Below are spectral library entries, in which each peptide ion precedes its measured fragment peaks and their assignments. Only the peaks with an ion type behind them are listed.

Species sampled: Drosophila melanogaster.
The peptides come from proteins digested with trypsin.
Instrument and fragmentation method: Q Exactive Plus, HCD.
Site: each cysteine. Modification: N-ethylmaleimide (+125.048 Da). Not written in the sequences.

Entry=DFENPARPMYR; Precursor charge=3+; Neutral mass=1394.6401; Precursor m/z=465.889
m/z, abundance, label
102.0555, 8, immonium E
120.0812, 36, immonium F
136.0758, 3, immonium Y
141.1024, 18, PA-28 internal
169.0973, 14, PA internal
175.1192, 10, y(1)
235.1080, 84, a(2)
245.0926, 4, b(2)-18
263.1030, 12, b(2)
397.2106, 3, y(6)^2+
437.2244, 5, y(7)-17^2+
445.7373, 45, y(7)^2+
494.2451, 4, y(8)-17^2+
502.7589, 56, y(8)^2+
558.2752, 12, y(9)-18^2+
566.2764, 8, y(4)
567.2803, 100, y(9)^2+
640.8145, 5, y(10)^2+
Confidence: secure, 99%

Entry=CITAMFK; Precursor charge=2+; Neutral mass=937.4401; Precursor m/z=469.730
m/z, abundance, label
84.0815, 5, immonium K-17
86.0972, 100, immonium L/I
120.0812, 17, immonium F
129.1026, 9, y(1)-18
130.0866, 4, y(1)-17
147.1131, 11, y(1)
294.1815, 11, y(2)
314.1541, 4, a(2)
425.2220, 6, y(3)
496.2603, 6, y(4)
597.3073, 21, y(5)
Confidence: secure, 98%

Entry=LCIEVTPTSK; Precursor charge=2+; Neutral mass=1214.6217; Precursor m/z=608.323
m/z, abundance, label
84.0451, 6, immonium E-18
86.0971, 100, immonium L/I
102.0554, 5, immonium E
129.1024, 7, y(1)-18
147.1129, 4, y(1)
314.1531, 24, a(2)
342.1483, 24, b(2)
432.2459, 11, y(4)
533.2925, 6, y(5)
632.3616, 8, y(6)
1102.5498, 5, y(9)
Confidence: probable, 90%

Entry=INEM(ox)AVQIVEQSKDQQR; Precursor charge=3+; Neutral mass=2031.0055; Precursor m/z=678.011
m/z, abundance, label
175.1169, 14, y(1)
200.1372, 11, a(2)
211.1054, 18, b(2)-17
228.1320, 54, b(2)
340.1498, 11, b(3)-17
357.1770, 22, b(3)
391.1284, 11, NEM(ox) internal
431.2365, 26, y(3)
462.1658, 9, NEM(ox)A internal
509.7494, 10, y(8)^2+
546.2635, 21, y(4)
559.2847, 32, y(9)^2+
602.3012, 10, y(15)^3+
615.8260, 32, y(10)^2+
640.3153, 22, y(16)^3+
656.6772, 14, prec-64^3+
657.0122, 19, prec-64^3+ 13C
670.8493, 14, y(11)-18^2+
671.3436, 30, y(11)-17^2+
672.3378, 23, prec-17^3+
674.3617, 11, y(5)
679.8553, 60, y(11)^2+
729.3901, 69, y(12)^2+
761.3898, 22, y(6)
764.9081, 96, y(13)^2+
802.3760, 8, b(7)
806.4280, 22, y(14)-64^2+
838.4260, 53, y(14)^2+
870.9480, 38, y(15)-64^2+
889.4499, 14, y(7)
893.9409, 22, y(15)-18^2+
902.9472, 100, y(15)^2+
927.9694, 21, y(16)-64^2+
951.4584, 15, y(16)-17^2+
959.9684, 57, y(16)^2+
1018.4918, 33, y(8)
1117.5603, 31, y(9)
1230.6454, 15, y(10)
1358.7032, 15, y(11)
Confidence: secure, 99%

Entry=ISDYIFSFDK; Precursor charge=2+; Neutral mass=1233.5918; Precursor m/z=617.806
m/z, abundance, label
86.0971, 100, immonium L/I
120.0811, 12, immonium F
129.1025, 5, y(1)-18
130.0865, 2, y(1)-17
136.0759, 11, immonium Y
147.1130, 4, y(1)
173.1287, 19, a(2)
183.1129, 3, b(2)-18
201.1236, 17, b(2)
235.1080, 2, FS internal
251.1029, 3, DY-28 internal
262.1400, 4, y(2)
279.0976, 2, DY internal
298.1400, 5, b(3)-18
316.1506, 9, b(3)
366.1299, 4, SDY internal
392.1812, 2, y(3)-17
409.2083, 3, y(3)
451.2186, 5, a(4)
479.2142, 4, b(4)
496.2410, 8, y(4)
497.2039, 2, FSFD internal
643.3090, 17, y(5)
756.3934, 10, y(6)
919.4559, 8, y(7)
1034.4830, 19, y(8)
1103.5037, 2, y(9)-18
1121.5154, 26, y(9)
Confidence: secure, 99%